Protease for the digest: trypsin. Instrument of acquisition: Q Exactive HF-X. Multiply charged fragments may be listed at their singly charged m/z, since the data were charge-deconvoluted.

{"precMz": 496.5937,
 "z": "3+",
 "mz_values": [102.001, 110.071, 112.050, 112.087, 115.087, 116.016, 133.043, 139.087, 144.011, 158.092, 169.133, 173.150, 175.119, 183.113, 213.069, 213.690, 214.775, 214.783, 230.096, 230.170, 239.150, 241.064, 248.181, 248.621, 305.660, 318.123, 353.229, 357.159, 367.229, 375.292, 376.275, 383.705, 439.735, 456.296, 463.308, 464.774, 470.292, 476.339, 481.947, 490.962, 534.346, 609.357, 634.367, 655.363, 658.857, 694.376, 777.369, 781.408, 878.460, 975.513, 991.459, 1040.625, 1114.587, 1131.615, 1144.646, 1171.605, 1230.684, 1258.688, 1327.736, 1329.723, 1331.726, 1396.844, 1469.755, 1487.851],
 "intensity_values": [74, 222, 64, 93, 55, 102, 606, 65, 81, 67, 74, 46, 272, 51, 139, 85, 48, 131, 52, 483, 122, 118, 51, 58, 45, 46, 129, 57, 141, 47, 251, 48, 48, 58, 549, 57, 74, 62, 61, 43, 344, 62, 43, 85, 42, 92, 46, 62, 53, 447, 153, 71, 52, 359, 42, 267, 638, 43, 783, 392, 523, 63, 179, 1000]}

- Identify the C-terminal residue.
  K, that is, lysine.

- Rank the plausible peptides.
  C[Carbamidomethyl]PVRPPSC[Carbamidomethyl]ASK[TMT6plex]
Posterior probability: 99%

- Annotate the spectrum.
  112.09: immonium R-NH3; 133.04: a(1); 230.10: a(2); 230.17: whole tag; 248.62: b(4)-NH3++; 305.66: b(5)++; 353.23: int. PVR; 357.16: b(3); 376.28: y(1); 439.74: y(6)++; 463.31: y(2); 534.35: y(3); 634.37: int. PVRPPS; 655.36: y(10)-H2O++; 694.38: y(4); 777.37: b(7)-NH3; 781.41: y(5); 878.46: y(6); 975.51: y(7); 1114.59: y(8)-NH3; 1131.62: y(8); 1230.68: y(9); 1327.74: y(10)

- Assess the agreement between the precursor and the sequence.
  The m/z should be 496.5935 in theory, so the error is +0.4 ppm.